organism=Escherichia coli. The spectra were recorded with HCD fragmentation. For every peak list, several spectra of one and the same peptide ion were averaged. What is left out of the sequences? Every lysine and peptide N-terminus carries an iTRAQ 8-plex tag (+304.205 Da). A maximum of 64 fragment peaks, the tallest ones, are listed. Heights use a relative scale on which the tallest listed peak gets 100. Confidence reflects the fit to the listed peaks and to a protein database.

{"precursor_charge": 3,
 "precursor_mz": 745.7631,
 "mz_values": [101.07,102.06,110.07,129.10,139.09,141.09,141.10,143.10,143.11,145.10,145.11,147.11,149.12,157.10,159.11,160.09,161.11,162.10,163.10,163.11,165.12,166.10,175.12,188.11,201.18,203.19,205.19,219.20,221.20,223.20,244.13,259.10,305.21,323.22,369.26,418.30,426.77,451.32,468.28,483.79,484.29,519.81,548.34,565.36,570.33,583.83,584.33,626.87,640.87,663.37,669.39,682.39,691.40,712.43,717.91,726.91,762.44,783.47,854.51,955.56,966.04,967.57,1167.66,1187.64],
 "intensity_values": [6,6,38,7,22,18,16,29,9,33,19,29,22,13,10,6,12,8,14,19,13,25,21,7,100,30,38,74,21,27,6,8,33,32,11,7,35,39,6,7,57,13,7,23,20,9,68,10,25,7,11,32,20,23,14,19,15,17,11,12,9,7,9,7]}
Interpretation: KDDAELTAAFNK
ID confidence: 0.99
Other candidates: none found
PTMs: only the fixed ones; Molecular formula: C78[13C]21H163N24[15N]3O30; Calculated monoisotopic mass: 2234.2675 Da; Explained intensity: 38%; Backbone bonds with an ion: 11 of 11; Source protein: Lysine/arginine/ornithine-binding periplasmic protein (argT, P09551); Organism: Escherichia coli
Interpreted peaks: 102.06 imm(E), 244.13 int TAA, 305.21 tag ion, 369.26 b1^2+, 426.77 b2^2+, 451.32 y1, 484.29 b3^2+, 519.81 b4^2+, 548.34 y2-NH3, 565.36 y2, 584.33 b5^2+, 640.87 b6^2+, 682.39 b7-H2O^2+, 691.40 b7^2+, 712.43 y3, 717.91 b8-H2O^2+, 726.91 b8^2+, 762.44 b9^2+, 783.47 y4, 854.51 y5, 955.56 y6, 967.57 b3, 1167.66 b5